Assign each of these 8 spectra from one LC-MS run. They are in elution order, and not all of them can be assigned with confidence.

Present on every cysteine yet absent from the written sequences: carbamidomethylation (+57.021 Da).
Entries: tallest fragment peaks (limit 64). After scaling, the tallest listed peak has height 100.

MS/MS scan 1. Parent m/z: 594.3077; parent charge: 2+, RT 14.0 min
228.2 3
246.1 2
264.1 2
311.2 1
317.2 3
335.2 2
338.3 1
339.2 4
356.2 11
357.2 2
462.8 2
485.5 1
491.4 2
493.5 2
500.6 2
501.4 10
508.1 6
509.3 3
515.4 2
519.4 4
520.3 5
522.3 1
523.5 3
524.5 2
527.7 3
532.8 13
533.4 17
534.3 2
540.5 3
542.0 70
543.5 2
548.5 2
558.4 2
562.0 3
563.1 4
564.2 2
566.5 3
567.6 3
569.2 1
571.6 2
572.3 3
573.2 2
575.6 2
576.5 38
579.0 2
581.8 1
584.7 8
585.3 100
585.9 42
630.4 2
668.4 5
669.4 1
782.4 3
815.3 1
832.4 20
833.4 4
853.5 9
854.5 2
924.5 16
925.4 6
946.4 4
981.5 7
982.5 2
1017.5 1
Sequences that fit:
1. KLNPSQNAAGTS (0.99)
Theoretical neutral mass: 1186.5942 Da | Precursor mass error: +5.6 ppm | Explained intensity: 60% | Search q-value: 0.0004 | Neutral mass: 1186.601 Da
Ion assignments: 246.1 y3-H2O, 264.1 y3, 317.2 y4-H2O, 335.2 y4, 339.2 b3-NH3, 356.2 b3, 357.2 b3 M+1, 520.3 y6, 532.8 b11-H2O++, 542.0 b11++, 585.3 p-H2O++, 668.4 b6, 669.4 b6 M+1, 782.4 b7, 832.4 y9, 833.4 y9 M+1, 853.5 b8, 854.5 b8 M+1, 924.5 b9, 925.4 b9 M+1, 946.4 y10, 981.5 b10, 982.5 b10 M+1

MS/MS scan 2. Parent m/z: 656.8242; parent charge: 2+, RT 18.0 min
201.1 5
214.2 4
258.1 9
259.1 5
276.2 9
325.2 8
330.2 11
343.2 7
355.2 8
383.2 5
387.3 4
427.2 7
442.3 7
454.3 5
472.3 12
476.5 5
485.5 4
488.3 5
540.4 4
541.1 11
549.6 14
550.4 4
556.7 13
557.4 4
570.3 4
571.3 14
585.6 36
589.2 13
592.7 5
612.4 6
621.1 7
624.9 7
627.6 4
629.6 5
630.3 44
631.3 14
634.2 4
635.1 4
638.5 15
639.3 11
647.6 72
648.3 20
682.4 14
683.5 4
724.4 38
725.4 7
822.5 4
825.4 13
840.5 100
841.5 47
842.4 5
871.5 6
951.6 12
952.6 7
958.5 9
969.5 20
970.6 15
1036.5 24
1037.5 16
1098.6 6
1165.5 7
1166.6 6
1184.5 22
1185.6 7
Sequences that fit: no peptide assigned
Neutral mass: 1311.634 Da

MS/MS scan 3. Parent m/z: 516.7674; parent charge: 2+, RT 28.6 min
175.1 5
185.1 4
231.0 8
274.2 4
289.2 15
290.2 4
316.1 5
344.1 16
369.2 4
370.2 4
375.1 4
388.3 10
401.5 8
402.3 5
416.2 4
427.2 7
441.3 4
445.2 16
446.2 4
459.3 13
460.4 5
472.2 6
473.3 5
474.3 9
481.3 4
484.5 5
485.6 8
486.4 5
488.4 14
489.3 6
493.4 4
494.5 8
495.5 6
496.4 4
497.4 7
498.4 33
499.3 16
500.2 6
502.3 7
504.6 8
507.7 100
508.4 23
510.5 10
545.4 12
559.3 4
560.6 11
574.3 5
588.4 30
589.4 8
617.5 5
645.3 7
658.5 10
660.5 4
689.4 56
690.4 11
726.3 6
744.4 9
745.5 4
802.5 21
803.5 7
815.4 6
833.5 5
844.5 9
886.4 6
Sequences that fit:
1. DDLTEAVAAK (0.99)
Theoretical neutral mass: 1031.5135 Da | Precursor mass error: +6.5 ppm | Explained intensity: 56% | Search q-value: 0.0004 | Neutral mass: 1031.520 Da
Ion assignments: 231.0 b2, 289.2 y3, 316.1 a3, 344.1 b3, 388.3 y4, 427.2 b4-H2O, 441.3 y5-H2O, 445.2 b4, 446.2 b4 M+1, 459.3 y5, 460.4 y5 M+1, 507.7 p-H2O++, 574.3 b5, 588.4 y6, 589.4 y6 M+1, 645.3 b6, 689.4 y7, 690.4 y7 M+1, 726.3 b7-H2O, 744.4 b7, 745.5 b7 M+1, 802.5 y8, 803.5 y8 M+1, 815.4 b8, 886.4 b9

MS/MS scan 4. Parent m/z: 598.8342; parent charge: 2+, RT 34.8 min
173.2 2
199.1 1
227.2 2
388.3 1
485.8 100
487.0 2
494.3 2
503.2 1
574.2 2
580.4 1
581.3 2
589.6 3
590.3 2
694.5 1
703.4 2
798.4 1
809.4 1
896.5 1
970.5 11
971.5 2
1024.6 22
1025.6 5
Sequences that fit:
1. LLPGLEADSKPG (0.99)
Theoretical neutral mass: 1195.6449 Da | Precursor mass error: +7.5 ppm | Explained intensity: 94% | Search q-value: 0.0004 | Neutral mass: 1195.654 Da
Ion assignments: 173.2 y2, 227.2 b2, 388.3 y4, 485.8 y10++, 494.3 b5, 503.2 y5, 589.6 p-H2O++, 694.5 b7, 703.4 y7, 798.4 y8-H2O, 809.4 b8, 896.5 b9, 970.5 y10, 971.5 y10 M+1, 1024.6 b10, 1025.6 b10 M+1

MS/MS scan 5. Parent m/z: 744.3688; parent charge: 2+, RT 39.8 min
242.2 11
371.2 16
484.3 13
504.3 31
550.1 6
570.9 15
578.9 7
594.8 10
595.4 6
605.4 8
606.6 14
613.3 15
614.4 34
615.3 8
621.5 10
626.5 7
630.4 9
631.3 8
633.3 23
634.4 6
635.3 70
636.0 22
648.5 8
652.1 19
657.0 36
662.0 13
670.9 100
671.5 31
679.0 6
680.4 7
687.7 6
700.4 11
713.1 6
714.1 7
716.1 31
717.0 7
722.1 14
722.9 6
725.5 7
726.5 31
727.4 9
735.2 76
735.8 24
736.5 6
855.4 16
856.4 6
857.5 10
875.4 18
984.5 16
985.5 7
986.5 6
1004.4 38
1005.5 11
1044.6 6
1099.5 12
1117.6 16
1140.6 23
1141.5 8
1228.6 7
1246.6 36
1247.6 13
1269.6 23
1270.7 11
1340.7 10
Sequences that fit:
1. LQEIEELEREAE (0.99)
Theoretical neutral mass: 1486.7151 Da | Precursor mass error: +5.3 ppm | Explained intensity: 61% | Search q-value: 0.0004 | Neutral mass: 1486.723 Da
Ion assignments: 242.2 b2, 371.2 b3, 484.3 b4, 504.3 y4, 570.9 b9++, 595.4 b5-H2O, 613.3 b5, 633.3 y5, 634.4 y5 M+1, 635.3 b10++, 670.9 b11++, 679.0 y11-H2O++, 735.2 p-H2O++, 855.4 b7, 856.4 b7 M+1, 857.5 y7-H2O, 875.4 y7, 984.5 b8, 985.5 b8 M+1, 1004.4 y8, 1005.5 y8 M+1, 1099.5 y9-H2O, 1117.6 y9, 1140.6 b9, 1141.5 b9 M+1, 1228.6 y10-H2O, 1246.6 y10, 1247.6 y10 M+1, 1269.6 b10, 1270.7 b10 M+1, 1340.7 b11

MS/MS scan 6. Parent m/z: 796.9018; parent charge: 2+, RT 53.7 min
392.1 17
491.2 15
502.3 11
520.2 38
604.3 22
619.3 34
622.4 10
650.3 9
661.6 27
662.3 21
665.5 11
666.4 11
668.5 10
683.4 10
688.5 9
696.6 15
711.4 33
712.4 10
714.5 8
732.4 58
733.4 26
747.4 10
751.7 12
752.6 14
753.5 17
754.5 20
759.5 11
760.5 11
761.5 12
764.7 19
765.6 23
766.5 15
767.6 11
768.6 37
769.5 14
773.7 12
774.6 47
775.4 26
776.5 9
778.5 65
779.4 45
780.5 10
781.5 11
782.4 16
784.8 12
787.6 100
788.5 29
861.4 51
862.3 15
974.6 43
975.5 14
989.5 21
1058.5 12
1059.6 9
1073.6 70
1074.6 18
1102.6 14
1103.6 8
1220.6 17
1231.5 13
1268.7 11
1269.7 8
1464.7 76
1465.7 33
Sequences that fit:
1. VYVELQELVM[+15.9949]D[-18.0106]EK (0.50)
2. VYVELQELVM[+15.9949]DE[-18.0106]K (0.35)
Neutral mass: 1591.789 Da
Ion assignments for the leading candidate: 491.2 b4, 520.2 y4, 604.3 b5, 619.3 y5, 732.4 y6 or b6, 747.4 y12++, 787.6 p-H2O++, 861.4 y7, 862.3 y7 M+1, 974.6 b8, 975.5 b8 M+1, 989.5 y8, 1073.6 b9, 1074.6 b9 M+1, 1102.6 y9, 1103.6 y9 M+1, 1220.6 b10, 1231.5 y10

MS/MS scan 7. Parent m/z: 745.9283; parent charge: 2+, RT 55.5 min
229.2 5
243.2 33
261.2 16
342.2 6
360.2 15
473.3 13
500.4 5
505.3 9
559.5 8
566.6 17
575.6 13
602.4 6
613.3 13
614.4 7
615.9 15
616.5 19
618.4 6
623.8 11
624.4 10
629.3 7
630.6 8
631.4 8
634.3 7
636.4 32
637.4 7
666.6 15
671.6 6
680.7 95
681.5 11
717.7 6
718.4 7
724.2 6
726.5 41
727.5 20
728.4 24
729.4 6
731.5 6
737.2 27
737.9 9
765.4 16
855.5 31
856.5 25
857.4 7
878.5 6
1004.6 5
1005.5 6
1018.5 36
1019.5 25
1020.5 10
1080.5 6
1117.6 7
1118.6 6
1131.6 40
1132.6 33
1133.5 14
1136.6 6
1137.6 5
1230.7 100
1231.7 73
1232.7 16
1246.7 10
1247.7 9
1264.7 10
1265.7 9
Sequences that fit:
1. IIKEEIEYLVEL (0.99)
Theoretical neutral mass: 1489.8280 Da | Precursor mass error: +9.4 ppm | Explained intensity: 70% | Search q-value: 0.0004 | Neutral mass: 1489.842 Da
Ion assignments: 243.2 y2-H2O, 261.2 y2, 342.2 y3-H2O, 360.2 y3, 473.3 y4, 613.3 b5, 614.4 b5 M+1, 615.9 b10++, 618.4 y5-H2O, 623.8 y10-H2O++, 636.4 y5, 637.4 y5 M+1, 680.7 b11++ or y11-H2O++, 726.5 b6, 727.5 b6 M+1, 737.2 p-H2O++, 765.4 y6, 855.5 b7, 878.5 y7, 1018.5 b8, 1019.5 b8 M+1, 1131.6 b9, 1132.6 b9 M+1, 1136.6 y9, 1137.6 y9 M+1, 1230.7 b10, 1231.7 b10 M+1, 1246.7 y10-H2O, 1264.7 y10, 1265.7 y10 M+1

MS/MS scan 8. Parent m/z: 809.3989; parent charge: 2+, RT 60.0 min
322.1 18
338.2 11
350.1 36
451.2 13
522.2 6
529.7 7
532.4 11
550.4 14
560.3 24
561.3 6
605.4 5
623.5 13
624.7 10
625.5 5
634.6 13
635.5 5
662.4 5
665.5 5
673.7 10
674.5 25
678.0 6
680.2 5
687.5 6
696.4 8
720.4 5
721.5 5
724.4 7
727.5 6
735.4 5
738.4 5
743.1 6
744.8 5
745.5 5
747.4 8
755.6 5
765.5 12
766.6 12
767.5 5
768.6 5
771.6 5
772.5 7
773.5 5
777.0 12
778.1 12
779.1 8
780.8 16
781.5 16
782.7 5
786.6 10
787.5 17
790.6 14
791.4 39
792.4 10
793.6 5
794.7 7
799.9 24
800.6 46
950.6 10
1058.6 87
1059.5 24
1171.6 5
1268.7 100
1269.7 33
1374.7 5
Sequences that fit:
1. [+26.0157]-YCPIPDVLCELGR (0.85)
Theoretical neutral mass: 1616.7691 Da | Precursor mass error: +8.7 ppm | Explained intensity: 46% | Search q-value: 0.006 | Neutral mass: 1616.783 Da
Ion assignments: 322.1 a2, 350.1 b2, 532.4 a4, 560.3 b4, 561.3 b4 M+1, 747.4 y6, 772.5 b6, 773.5 b6 M+1, 800.6 p-H2O++, 1058.6 y9, 1059.5 y9 M+1, 1171.6 y10, 1268.7 y11, 1269.7 y11 M+1

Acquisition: Sample conditions: run type: standard; material: synthetic tryptic peptide pool. MS instrument: Orbitrap Fusion ETD | fragmentation: CID. Fragments were measured at unit resolution, so match them within 0.5 m/z. Material: synthetic peptides.